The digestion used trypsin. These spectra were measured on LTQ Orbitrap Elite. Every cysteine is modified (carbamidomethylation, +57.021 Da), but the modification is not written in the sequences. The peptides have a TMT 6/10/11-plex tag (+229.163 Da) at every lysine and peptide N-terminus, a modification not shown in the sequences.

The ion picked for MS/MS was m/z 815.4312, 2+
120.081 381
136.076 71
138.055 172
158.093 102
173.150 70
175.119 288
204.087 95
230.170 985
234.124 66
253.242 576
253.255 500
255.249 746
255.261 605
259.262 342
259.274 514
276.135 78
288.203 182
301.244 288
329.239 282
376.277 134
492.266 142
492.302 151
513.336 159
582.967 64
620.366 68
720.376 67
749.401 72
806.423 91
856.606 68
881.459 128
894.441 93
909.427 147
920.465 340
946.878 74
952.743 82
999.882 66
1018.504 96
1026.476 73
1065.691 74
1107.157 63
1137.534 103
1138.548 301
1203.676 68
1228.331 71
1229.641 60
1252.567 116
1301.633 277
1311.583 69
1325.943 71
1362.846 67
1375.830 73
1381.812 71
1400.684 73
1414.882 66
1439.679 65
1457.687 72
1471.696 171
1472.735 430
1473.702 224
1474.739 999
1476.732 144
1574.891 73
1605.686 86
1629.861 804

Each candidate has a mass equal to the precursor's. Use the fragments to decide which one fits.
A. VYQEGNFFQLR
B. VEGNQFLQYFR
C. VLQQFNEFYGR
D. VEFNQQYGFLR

The answer is A.

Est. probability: 0.99
Peak labels: 120.081 immonium F; 136.076 immonium Y; 158.093 y1-NH3; 175.119 y1; 230.170 tag ion; 288.203 y2; 301.244 a1; 329.239 b1; 492.302 b2; 620.366 b3; 749.401 b4; 806.423 b5; 881.459 y7; 920.465 b6; 1138.548 y9; 1301.633 y10; 1629.861 parent